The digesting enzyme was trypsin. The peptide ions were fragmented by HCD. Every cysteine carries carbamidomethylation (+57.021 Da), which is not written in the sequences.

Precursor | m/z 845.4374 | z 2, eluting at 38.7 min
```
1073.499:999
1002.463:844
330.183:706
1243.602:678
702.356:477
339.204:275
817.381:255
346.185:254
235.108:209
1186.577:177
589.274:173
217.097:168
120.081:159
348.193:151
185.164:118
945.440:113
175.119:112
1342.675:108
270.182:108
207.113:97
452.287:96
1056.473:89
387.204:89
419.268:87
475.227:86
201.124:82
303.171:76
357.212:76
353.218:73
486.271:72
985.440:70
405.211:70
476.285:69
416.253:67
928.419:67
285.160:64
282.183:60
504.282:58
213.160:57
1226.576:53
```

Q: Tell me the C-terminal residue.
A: The residue is arginine (R).

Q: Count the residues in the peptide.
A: 16 amino acid residues.

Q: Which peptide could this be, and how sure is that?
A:
1. FSLVGIAGQDLNEGNR | very strong, 99%

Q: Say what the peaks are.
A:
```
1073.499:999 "y10"
1002.463:844 "y9"
330.183:706 "b3-H2O"
1243.602:678 "y12"
702.356:477 "y6"
339.204:275 "n/a"
817.381:255 "y7"
346.185:254 "y3"
235.108:209 "b2"
1186.577:177 "y11"
589.274:173 "y5"
217.097:168 "b2-H2O"
120.081:159 "immonium F"
348.193:151 "b3"
185.164:118 "internal LV-CO"
945.440:113 "y8"
175.119:112 "y1"
1342.675:108 "y13"
270.182:108 "internal LVG"
207.113:97 "a2"
452.287:96 "n/a"
1056.473:89 "y10-NH3"
387.204:89 "n/a"
419.268:87 "n/a"
475.227:86 "y4"
201.124:82 "internal SL"
303.171:76 "n/a"
357.212:76 "internal SLVG"
353.218:73 "n/a"
486.271:72 "b5-H2O"
985.440:70 "y9-NH3"
405.211:70 "n/a"
476.285:69 "a5"
416.253:67 "n/a"
928.419:67 "y8-NH3"
285.160:64 "n/a"
282.183:60 "n/a"
504.282:58 "b5"
213.160:57 "internal LV"
1226.576:53 "y12-NH3"
```

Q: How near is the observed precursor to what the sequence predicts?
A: Theoretical m/z = 845.4314, thus error = +7.1 ppm.

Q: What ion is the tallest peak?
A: The annotation at m/z 1073.499 is y10, which stands for the last 10 residues (AGQDLNEGNR), charge 1+.